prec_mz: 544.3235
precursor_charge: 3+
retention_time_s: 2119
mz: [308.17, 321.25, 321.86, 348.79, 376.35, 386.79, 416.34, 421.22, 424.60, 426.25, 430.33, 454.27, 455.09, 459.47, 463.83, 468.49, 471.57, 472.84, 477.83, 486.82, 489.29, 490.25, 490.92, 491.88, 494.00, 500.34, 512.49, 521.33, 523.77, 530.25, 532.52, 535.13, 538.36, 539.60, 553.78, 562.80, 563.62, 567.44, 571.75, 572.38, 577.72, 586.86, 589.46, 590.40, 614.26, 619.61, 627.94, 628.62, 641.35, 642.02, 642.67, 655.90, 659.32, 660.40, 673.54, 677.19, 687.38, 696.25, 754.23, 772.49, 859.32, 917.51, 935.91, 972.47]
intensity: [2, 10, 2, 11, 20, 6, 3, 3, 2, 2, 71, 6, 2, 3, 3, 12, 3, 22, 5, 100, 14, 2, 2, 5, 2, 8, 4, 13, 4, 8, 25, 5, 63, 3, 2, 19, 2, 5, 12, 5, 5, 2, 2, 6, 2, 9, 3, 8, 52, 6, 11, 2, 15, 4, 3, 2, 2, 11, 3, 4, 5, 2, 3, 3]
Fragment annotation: 376.35: y1 +K[TMT6plex], 489.29: y2 +L, 590.40: y3 +T, 659.32: y4 +S[Dehydrated], 772.49: y5 +L, 386.79: y5^2, 468.49: y6^2 +Y, 589.46: y8^2 +LE, 454.27: b2 +[TMT6plex]-SH, 567.44: b3 +L, 696.25: b4 +E, 348.79: b4^2, 859.32: b5 +Y, 430.33: b5^2, 972.47: b6 +L, 486.82: b6^2, 521.33: b7^2 +S[Dehydrated], 571.75: b8^2 +T, 641.35: y4-H2O, 562.80: b8-H2O^2, 619.61: b9-H2O^2, 426.25: a2, 538.36: precursor-H2O^3, 455.09: b2 13C, 490.25: y2 13C, 660.40: y4 13C
Assignment: [TMT6plex]-SHLEYLS[Dehydrated]TLK[TMT6plex] [more likely than not]; else [TMT6plex]-SHLEYLST[Dehydrated]LK[TMT6plex] [less likely]
These differ only in where the modification sits.
Source protein: Amino acid transporter heavy chain SLC3A2 (Slc3a2, P10852); Observed mass: 1629.949 Da

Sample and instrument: The study's record names Homo sapiens and Mus musculus. Experimental condition: material: sorted blood reticulocytes; method: TMT multiplexed, SPS-MS3 with FAIMS; fraction: BPRP fraction 01. The protease here was trypsin. Fragmented using CID. Fragment masses are of low resolution, good to about 0.5 m/z.